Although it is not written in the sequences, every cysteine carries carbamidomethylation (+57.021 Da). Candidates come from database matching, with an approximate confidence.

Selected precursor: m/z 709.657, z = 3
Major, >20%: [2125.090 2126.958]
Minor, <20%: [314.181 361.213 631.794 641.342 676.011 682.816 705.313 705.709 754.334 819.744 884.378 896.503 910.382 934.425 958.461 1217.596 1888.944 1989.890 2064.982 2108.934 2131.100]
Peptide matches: no peptide assigned

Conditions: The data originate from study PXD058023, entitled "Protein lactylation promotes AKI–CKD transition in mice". Sample origin: Mus musculus. Sample details: material: kidney. Digestion protease: trypsin. Data were collected on timsTOF Pro. The peak lists were processed by MaxQuant, which moves fragments of known charge to their 1+ m/z.